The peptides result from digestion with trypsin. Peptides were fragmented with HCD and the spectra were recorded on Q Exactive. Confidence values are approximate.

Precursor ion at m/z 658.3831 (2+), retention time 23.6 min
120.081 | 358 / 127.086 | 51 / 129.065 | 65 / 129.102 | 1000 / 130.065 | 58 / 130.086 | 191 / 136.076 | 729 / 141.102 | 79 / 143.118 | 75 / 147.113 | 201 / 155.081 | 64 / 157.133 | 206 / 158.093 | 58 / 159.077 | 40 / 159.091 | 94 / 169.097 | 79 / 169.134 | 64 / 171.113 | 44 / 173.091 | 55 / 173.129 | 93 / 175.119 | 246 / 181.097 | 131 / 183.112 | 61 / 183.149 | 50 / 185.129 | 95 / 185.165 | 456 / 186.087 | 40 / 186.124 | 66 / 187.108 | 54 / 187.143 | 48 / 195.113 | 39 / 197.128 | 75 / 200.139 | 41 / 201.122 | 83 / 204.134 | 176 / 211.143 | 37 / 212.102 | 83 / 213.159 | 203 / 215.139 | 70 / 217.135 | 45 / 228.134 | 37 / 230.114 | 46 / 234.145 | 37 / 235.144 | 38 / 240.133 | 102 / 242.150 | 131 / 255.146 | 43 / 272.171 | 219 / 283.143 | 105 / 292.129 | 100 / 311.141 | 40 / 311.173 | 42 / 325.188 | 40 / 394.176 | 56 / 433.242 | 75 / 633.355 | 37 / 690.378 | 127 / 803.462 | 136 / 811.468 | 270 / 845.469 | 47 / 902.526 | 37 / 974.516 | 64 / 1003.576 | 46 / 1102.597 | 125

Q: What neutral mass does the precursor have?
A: 1314.752 Da. Working: subtract the proton mass 1.00728 from the m/z, then multiply by 2.

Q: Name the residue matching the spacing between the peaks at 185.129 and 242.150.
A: The residue matching the gap of 57.021 is glycine (G), residue mass 57.021.

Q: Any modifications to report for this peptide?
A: Negative.

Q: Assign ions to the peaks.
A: y1 (147.113), y5 (433.242), y7 (633.355), y8 (690.378), y9 (803.462), y10 (902.526), y11 (1003.576), b2 (185.129), b3 (242.150), y1-H2O (129.102), y1-NH3 (130.086), y2-H2O (200.139), y2-NH3 (201.122), a2 (157.133)

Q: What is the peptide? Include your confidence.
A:
  ALGATVIGTVGSAAK 0.99

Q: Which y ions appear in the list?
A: y1, y5, y7, y8, y9, y10 and y11.

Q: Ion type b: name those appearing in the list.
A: b2 and b3.

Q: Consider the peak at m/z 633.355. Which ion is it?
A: m/z 633.355 corresponds to y7, i.e. the last 7 residues (TVGSAAK), charge 1+.